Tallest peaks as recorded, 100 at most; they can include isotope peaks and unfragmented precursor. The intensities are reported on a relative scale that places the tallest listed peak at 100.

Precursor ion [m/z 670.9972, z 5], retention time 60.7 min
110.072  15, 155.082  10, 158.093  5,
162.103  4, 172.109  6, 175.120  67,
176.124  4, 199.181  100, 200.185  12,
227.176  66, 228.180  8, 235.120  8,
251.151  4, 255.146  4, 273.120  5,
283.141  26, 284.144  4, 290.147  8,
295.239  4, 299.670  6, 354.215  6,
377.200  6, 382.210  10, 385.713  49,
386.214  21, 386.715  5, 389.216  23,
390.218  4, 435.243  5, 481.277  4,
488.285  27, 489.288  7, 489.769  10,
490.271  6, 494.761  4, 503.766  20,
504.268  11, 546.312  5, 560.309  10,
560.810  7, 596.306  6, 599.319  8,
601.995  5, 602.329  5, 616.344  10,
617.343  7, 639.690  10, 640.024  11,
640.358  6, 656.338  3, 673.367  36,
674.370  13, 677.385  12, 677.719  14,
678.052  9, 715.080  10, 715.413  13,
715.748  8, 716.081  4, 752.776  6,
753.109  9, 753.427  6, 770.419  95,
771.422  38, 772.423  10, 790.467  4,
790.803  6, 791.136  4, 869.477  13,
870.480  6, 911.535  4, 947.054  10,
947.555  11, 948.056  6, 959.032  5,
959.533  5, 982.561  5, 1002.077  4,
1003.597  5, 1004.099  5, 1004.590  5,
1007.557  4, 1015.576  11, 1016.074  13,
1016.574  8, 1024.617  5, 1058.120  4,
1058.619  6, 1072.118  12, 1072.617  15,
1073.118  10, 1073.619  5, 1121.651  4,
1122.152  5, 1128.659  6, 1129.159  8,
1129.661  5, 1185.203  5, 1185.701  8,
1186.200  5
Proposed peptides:
* LLIPHTRYTLHINTLARELLIVPGQVVDR: 99%
Mods: none
Monoisotopic mass: 3349.9350 Da
Explained intensity: 77%
Source protein: Polyunsaturated fatty acid lipoxygenase ALOX15B (ALOX15B, O15296)
Protein's organism: Homo sapiens
Labelled peaks:
* 110.072 = immonium H
* 155.082 = int PG
* 158.093 = y1-NH3
* 175.120 = y1
* 176.124 = y1 isotope
* 199.181 = a2
* 200.185 = a2 isotope
* 227.176 = b2
* 228.180 = b2 isotope
* 235.120 = int PH
* 251.151 = int LH
* 273.120 = y2-NH3
* 283.141 = int PGQ
* 284.144 = int PGQ isotope
* 290.147 = y2
* 299.670 = y5-H2O++
* 377.200 = y7-NH3++
* 382.210 = int VPGQ
* 385.713 = y7++
* 386.214 = y7++ isotope
* 386.715 = y7++ 2nd isotope
* 389.216 = y3
* 390.218 = y3 isotope
* 435.243 = y8++
* 481.277 = int PGQVV
* 488.285 = y4
* 489.288 = y4 isotope
* 596.306 = int PGQVVD
* 599.319 = y5-NH3
* 616.344 = y5
* 617.343 = y5 isotope
* 656.338 = y6-NH3
* 673.367 = y6
* 674.370 = y6 isotope
* 715.080 = b18+++
* 715.413 = b18+++ isotope
* 715.748 = b18+++ 2nd isotope
* 716.081 = b18+++ 3rd isotope
* 752.776 = b19+++
* 753.109 = b19+++ isotope
* 770.419 = y7
* 771.422 = y7 isotope
* 772.423 = y7 2nd isotope
* 790.467 = b20+++
* 790.803 = b20+++ isotope
* 791.136 = b20+++ 2nd isotope
* 947.054 = y17++
* 947.555 = y17++ isotope
* 948.056 = y17++ 2nd isotope
* 1003.597 = y18++
* 1004.099 = y18++ isotope
* 1072.118 = b18++
* 1072.617 = b18++ isotope
* 1073.118 = b18++ 2nd isotope
* 1073.619 = b18++ 3rd isotope
* 1128.659 = b19++
* 1129.159 = b19++ isotope
* 1129.661 = b19++ 2nd isotope
* 1185.203 = b20++
* 1185.701 = b20++ isotope
* 1186.200 = b20++ 2nd isotope

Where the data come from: The specimen is from Homo sapiens. The digestion used trypsin. Ion dissociation was performed by HCD.